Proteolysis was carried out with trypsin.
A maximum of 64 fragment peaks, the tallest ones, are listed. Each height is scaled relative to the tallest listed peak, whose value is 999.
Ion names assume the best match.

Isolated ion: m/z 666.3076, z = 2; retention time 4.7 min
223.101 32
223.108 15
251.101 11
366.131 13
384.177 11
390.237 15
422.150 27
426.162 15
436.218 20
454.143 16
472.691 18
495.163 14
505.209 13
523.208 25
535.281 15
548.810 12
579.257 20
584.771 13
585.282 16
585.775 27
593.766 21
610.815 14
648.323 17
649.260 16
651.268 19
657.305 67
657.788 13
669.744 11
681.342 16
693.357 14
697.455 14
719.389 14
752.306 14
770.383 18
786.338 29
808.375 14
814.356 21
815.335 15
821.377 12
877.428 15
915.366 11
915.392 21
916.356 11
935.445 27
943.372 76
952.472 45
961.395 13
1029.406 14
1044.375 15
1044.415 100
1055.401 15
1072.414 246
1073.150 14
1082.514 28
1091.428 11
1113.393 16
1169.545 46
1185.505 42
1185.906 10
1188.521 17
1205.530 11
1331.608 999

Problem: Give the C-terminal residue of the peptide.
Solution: The residue is lysine (K).

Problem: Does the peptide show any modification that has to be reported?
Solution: No reportable modification.

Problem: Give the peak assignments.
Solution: [(1331.608, "precursor+"), (1072.414, "b8+"), (1044.415, "a8+"), (943.372, "b7+"), (657.305, "precursor-H2O++"), (952.472, "y7+"), (1185.505, "b9+"), (422.150, "internal-YEE"), (935.445, "y7-NH3+"), (651.268, "b5+"), (681.342, "y5+"), (1055.401, "b8-NH3+"), (223.108, "a2+"), (495.163, "b4+"), (584.771, "y9++"), (657.788, "precursor-NH3++"), (251.101, "b2+")]

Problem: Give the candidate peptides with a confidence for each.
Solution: YSEDRYEEIK
Match probability: 0.99

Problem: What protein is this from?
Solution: Elongation factor 1-alpha (EF-1alpha, A0A1D3SCT1), residues 160 to 169; number of other genes with the same peptide: 1.

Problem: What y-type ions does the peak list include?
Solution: y5, y7 and y9.

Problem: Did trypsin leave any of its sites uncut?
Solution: Yes, 1; the enzyme did not cut after R5.

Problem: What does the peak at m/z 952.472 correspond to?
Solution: The peak at m/z 952.472 comes from y7+, that is, the last 7 residues (DRYEEIK), charge 1+.